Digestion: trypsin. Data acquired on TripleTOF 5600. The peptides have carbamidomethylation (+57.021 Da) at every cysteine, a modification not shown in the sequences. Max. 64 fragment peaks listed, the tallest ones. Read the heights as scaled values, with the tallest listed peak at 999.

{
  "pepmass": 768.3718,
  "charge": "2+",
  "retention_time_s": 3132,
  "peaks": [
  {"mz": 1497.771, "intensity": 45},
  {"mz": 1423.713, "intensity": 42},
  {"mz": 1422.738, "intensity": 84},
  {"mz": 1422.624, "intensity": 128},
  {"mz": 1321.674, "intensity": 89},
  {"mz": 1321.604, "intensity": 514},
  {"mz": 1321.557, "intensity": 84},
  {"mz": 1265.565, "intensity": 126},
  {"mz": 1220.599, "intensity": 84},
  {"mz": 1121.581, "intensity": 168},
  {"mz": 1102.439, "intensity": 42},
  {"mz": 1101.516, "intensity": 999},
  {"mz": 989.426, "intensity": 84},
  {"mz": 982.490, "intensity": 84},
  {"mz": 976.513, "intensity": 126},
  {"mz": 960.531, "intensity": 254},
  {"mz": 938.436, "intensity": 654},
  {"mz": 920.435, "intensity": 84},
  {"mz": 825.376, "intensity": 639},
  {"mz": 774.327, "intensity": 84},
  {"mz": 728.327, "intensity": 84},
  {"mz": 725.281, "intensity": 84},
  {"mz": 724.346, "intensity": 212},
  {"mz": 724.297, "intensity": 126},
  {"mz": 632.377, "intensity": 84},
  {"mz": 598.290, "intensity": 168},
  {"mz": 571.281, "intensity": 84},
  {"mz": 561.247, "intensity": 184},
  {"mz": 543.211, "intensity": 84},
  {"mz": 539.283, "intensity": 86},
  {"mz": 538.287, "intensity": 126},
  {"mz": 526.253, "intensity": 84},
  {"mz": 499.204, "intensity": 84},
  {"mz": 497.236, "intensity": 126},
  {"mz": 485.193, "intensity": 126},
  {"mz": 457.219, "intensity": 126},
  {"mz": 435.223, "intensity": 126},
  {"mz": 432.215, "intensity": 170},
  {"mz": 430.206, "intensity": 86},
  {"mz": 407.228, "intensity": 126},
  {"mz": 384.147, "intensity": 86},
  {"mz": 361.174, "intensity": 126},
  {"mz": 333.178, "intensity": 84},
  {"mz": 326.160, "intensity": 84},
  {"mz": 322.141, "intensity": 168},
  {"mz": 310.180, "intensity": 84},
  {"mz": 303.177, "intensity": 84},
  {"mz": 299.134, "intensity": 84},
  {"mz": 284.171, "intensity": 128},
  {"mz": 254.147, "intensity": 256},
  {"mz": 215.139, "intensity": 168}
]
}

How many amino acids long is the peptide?
Peptide length = 13 residues.

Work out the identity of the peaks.
1101.516  y9
825.376  y7
1321.604  y11
254.147  b3-H2O
432.215  y4
215.139  b2
322.141  int. TGY
598.290  b5
407.228  a4
435.223  b4
497.236  int. GYYI
303.177  y3
920.435  y8-H2O

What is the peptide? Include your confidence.
ITGYYITYEEAGR
Confidence in the match: 99%

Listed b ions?
b2, b4 and b5.